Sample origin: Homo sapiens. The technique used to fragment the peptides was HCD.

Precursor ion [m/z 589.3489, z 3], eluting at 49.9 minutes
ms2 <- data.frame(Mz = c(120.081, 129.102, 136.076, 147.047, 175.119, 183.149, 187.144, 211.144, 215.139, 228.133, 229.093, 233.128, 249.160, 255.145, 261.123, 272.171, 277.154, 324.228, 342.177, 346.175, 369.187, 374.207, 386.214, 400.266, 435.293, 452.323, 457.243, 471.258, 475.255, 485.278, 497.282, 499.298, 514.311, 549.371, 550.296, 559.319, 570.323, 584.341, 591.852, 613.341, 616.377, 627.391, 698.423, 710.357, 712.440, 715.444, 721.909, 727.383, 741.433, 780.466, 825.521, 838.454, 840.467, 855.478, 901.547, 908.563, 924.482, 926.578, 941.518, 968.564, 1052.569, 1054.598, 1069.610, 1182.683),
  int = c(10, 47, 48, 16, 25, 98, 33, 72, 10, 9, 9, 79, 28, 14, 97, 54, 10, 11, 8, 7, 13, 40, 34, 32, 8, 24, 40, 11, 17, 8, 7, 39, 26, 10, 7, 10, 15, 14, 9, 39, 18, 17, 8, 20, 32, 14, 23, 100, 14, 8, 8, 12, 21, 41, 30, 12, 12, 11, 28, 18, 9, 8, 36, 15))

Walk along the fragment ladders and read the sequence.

The precursor ion (m/z 589.3489, charge 3+) has a neutral mass of 1765.025 Da.

y fragments, read from the C-terminus, starting with one water and one proton (19.018):
y1 175.119: +156.101 = R
y2 272.171: +97.052 = P
y3 386.214: +114.043 = N
y4 499.298: +113.084 = L/I
y5 613.341: +114.043 = N
y6 727.383: +114.042 = N
y7 840.467: +113.084 = L/I
y8 941.518: +101.051 = T
y9 1054.598: +113.080 = L/I
Difference between MH+ and the last y ion: 711.43 = an unresolved gap

From the N-terminus, the b series, with one proton (1.007) as its origin:
b 452.323: +451.316 = an unresolved gap
b 549.371: +97.048 = P
b 712.440: +163.069 = Y
b 825.521: +113.081 = L/I
b 926.578: +101.057 = T

Putting the steps together: <451.316>PYLTLNNLNPR. This is not a full sequence. I and L are not distinguished.

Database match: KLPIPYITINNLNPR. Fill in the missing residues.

KLPI accounts for the 451.316 gap (calc. 451.316).
The peptide's calculated mass is 1765.025 Da.

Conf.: 0.99
Annotated peaks: 727.38 [y6]; 272.17 [y2]; 136.08 [Imm-Y]; 374.21 [int(IPY)]; 499.30 [y4]; 613.34 [y5]; 386.21 [y3]; 712.44 [b6]; 941.52 [y8]; 175.12 [y1]; 452.32 [b4]; 840.47 [y7]; 710.36 [y6-NH3]; 475.26 [int(PYIT)]; 255.15 [y2-NH3]; 584.34 [int(PIPYI)]; 369.19 [y3-NH3]; 908.56 [b8-H2O]; 924.48 [y8-NH3]; 324.23 [int(LPI)]; 471.26 [y8++]; 926.58 [b8]; 549.37 [b5]; 1054.60 [y9]; 342.18 [int(INN)]; 825.52 [b7]; 435.29 [b4-NH3]